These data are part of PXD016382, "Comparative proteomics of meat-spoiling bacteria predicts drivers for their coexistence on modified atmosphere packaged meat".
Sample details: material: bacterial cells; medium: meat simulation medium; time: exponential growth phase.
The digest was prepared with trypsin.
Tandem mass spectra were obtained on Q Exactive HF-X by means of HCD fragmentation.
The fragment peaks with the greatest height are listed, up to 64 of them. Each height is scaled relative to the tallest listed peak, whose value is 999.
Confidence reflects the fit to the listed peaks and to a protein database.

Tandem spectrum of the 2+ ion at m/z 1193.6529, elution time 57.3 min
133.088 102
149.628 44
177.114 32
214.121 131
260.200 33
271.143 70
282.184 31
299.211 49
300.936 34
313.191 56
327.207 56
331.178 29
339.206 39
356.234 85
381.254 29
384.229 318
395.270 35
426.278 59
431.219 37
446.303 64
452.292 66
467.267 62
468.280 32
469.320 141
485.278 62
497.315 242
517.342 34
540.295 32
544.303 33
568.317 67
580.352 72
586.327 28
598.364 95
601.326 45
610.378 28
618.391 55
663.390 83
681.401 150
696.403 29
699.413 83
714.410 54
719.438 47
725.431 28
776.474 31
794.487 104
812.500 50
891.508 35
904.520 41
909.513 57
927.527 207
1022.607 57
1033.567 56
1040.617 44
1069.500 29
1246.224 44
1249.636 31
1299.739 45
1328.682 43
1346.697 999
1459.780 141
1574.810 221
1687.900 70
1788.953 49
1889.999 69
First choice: AAALGITTLDIPTDENATTASVIK
Posterior probability: 99%
Modifications: none
Calculated monoisotopic mass: 2385.2639 Da
Cleavages seen: 17 of 23
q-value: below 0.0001
Observed mass: 2385.291 Da
Order taken from the database: T13-D14, N16-A17, S21-V22, I23-K24
Peak annotations:
1346.697  y13+
384.229  b5+
497.315  b6+
1574.810  y15+
927.527  b10+
681.401  b8-H2O+
1459.780  y14+
469.320  a6+
214.121  b3+
794.487  b9-H2O+
598.364  b7+
356.234  a5+
699.413  b8+
580.352  b7-H2O+
1687.900  y16+
1889.999  y18+
446.303  y4+
909.513  b10-H2O+
1022.607  b11-H2O+
313.191  int(AALG)
1033.567  y10+
327.207  b4+
618.391  y6+
812.500  b9+
1788.953  y17+
299.211  a4+
719.438  y7+
1040.617  b11+
1328.682  y13-H2O+
904.520  y9+
431.219  int(TTLD)
517.342  y5+
260.200  y2+
1249.636  y12+